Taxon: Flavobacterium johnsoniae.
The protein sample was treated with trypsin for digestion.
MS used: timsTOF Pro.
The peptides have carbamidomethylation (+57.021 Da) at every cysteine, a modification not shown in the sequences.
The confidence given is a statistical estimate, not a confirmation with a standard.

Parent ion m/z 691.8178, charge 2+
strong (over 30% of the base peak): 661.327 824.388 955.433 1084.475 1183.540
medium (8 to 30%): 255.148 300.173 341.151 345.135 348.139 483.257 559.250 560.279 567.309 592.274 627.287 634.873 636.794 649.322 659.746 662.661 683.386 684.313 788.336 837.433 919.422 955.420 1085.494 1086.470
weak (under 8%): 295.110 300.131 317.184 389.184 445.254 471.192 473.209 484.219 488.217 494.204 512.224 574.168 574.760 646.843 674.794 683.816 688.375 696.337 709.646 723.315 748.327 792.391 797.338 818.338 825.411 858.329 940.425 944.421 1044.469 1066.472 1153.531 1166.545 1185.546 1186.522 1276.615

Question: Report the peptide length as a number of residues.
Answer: It has 12 residues.

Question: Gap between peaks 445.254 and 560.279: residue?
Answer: The two peaks differ by 115.025; this matches aspartate (D), residue mass 115.027.

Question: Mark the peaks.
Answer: y(6) (661.327), y(10) (1183.540), y(9) (1084.475), y(7) (824.388), y(8) (955.433), b(5) (559.250), y(5) (560.279), y(10)(2+) (592.274), y(4) (445.254), int(QVEM) (488.217), int(MY) (295.110), y(9)-H2O (1066.472)

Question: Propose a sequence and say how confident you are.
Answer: AQVEMYTDGNVR
Match probability: 99%

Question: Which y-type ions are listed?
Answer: y4, y5, y6, y7, y8, y9 and y10.

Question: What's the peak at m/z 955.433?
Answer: The peak at m/z 955.433 comes from y(8), that is, the last 8 residues (MYTDGNVR), charge 1+.

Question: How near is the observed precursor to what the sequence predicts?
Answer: Error -6.2 ppm vs. calculated m/z 691.8221.